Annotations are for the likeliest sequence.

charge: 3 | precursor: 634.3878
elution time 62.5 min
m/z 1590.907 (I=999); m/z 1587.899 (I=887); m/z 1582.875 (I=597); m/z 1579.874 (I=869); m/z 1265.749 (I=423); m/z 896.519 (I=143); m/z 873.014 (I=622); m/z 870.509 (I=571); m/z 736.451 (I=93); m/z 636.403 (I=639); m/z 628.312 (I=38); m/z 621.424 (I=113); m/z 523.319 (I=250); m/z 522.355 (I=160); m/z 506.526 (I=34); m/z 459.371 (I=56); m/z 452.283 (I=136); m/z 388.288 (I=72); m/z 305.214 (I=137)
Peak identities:
| m/z | ion |
|---|---|
| 522.355 | y2 |
| 621.424 | y3 |
| 736.451 | y4 |
| 1265.749 | y8 |
| 452.283 | b1 |
| 523.319 | b2 |
| 636.403 | b3 |
| 896.519 | b5 |
| 305.214 | whole tag |
Putative IDs: {"[TMTpro]-FALPYIRDVAK[TMTpro]": "99%"}
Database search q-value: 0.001; Protein match: Uroporphyrinogen decarboxylase (UROD, P06132); Location: 232-242; Measured neutral mass: 1900.142 Da; Residues the ladder does not order: P4-Y5, I6-R7, A10-K11

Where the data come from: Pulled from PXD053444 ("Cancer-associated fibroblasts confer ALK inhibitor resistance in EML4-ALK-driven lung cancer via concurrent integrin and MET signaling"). Sampled organism(s): Homo sapiens. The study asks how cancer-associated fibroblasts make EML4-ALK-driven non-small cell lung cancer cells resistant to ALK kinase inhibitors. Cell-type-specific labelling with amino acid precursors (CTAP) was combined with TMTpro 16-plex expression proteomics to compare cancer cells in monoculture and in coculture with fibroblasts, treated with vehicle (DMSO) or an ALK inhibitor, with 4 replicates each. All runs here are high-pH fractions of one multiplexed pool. Sample conditions: run type: fraction series; extract: whole proteome (no phospho-enrichment); tmt channels: vehicle (DMSO) or ALK inhibitor (AL1), monoculture or coculture with fibroblasts, 4 replicates each; fraction: 05. For digestion, trypsin was used. Instrument used: Q Exactive.